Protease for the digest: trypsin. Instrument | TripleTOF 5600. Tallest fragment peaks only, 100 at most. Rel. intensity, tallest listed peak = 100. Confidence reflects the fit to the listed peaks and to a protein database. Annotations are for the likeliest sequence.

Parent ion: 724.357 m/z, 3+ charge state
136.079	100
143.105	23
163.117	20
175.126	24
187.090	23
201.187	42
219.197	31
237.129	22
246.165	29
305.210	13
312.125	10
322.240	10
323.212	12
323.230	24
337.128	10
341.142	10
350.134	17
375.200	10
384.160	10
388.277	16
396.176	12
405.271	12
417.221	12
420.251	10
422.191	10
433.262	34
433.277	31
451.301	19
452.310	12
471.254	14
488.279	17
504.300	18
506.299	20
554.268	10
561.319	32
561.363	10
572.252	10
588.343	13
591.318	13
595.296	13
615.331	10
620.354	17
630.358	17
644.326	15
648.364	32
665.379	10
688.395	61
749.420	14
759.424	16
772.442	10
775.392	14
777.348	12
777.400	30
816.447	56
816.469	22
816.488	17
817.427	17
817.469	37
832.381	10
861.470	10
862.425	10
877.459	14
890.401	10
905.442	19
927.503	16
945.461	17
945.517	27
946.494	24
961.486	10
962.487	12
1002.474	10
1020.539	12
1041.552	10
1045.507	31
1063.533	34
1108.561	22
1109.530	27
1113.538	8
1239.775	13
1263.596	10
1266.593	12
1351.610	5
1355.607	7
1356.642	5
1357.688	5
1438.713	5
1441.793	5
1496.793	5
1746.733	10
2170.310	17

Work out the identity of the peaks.
* 375.200 = y3+
* 488.279 = y4+
* 688.395 = y6+
* 759.424 = y7+
* 816.447 = y8+
* 945.517 = y9+
* 1108.561 = y10+
* 433.277 = b1+
* 504.300 = b2+
* 561.319 = b3+
* 648.364 = b4+
* 777.400 = b5+
* 962.487 = b7+
* 1063.533 = b8+
* 471.254 = y4-NH3+
* 927.503 = y9-H2O+
* 630.358 = b4-H2O+
* 945.461 = b7-NH3+
* 1045.507 = b8-H2O+
* 405.271 = a1+
* 350.134 = YEG internal
* 305.210 = whole tag

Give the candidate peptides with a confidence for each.
(itraq8)-QAGSEQGTYEGATVLEAR (prob. 99%)

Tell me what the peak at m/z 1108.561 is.
What appears at m/z 1108.561 is y10+, namely the last 10 residues (YEGATVLEAR), charge 1+.